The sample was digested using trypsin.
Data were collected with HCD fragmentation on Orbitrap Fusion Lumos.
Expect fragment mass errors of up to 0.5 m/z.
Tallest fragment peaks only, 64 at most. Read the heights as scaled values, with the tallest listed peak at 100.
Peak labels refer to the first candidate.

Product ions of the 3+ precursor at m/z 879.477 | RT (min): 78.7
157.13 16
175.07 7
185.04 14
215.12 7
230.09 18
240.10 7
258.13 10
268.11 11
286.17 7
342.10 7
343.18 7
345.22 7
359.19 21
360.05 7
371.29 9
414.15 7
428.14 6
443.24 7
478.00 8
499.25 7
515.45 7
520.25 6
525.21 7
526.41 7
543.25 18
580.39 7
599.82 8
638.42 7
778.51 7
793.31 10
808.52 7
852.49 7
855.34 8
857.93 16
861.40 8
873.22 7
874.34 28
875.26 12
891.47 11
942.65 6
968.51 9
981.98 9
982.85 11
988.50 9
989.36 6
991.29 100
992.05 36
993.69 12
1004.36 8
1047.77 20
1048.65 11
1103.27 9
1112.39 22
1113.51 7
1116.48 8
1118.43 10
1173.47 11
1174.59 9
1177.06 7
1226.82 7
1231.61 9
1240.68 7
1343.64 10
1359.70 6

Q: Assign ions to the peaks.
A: 874.34 y8+; 988.50 y9+; 1116.48 y10+; 1173.47 y11+; 1343.64 y13+; 857.93 y17++; 942.65 y19++; 991.29 y20++; 1047.77 y21++; 1112.39 y22++; 1226.82 y24++; 185.04 b2+; 286.17 b3+; 414.15 b4+; 543.25 b5+; 981.98 y20-H2O++; 1103.27 y22-H2O++; 268.11 b3-H2O+; 525.21 b5-H2O+; 793.31 b8-NH3+; 157.13 a2+; 258.13 a3+; 875.26 y8+ M+1; 989.36 y9+ M+1; 1174.59 y11+ M+1

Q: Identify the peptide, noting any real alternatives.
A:
* AITQELPGLLGSLGLGKNPGALNC(cam)DK [0.99]

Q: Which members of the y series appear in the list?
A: y8, y9, y10, y11, y13, y17, y19, y20, y21, y22 and y24.

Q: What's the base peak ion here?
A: The peak at m/z 991.29 comes from y20++, that is, the last 20 residues (PGLLGSLGLGKNPGALNCDK), charge 2+.